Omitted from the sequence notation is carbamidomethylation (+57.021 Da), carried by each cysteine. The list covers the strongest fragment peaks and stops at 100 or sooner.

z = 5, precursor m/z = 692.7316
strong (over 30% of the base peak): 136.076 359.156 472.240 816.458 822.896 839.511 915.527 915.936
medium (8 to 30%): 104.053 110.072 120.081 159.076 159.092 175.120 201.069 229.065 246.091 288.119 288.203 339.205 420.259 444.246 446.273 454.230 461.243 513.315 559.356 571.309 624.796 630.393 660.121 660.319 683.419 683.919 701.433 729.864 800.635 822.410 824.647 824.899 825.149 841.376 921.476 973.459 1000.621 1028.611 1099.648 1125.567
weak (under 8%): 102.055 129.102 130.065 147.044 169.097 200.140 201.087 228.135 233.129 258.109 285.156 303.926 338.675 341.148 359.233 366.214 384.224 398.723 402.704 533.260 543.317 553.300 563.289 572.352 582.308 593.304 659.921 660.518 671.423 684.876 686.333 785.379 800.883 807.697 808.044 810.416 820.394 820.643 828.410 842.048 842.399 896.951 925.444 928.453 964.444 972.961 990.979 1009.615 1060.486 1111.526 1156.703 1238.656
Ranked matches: {"YPIEHGIITNWDDM[Oxidation]EKIWHHSFYNELR": "60%"}
Measured neutral mass: 3458.622 Da
Marked peaks:
175.120: y1
288.203: y2
928.453: y7
533.260: y8²⁺
660.121: y26⁵⁺
810.416: b7
338.675: y5-H2O²⁺
233.129: a2
102.055: imm(E)
104.053: imm(M)
110.072: imm(H)
120.081: imm(F)
136.076: imm(Y)
159.092: imm(W)
660.319: y26⁵⁺ isotope
660.518: y26⁵⁺ 2nd isotope

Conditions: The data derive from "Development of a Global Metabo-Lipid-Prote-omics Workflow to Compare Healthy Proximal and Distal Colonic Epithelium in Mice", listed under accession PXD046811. organism=Mus musculus. Sample details: genotype: wild type; health: healthy. The proteins were cleaved with trypsin. Mass spectrometer: Q Exactive HF-X. Fragmentation method: HCD.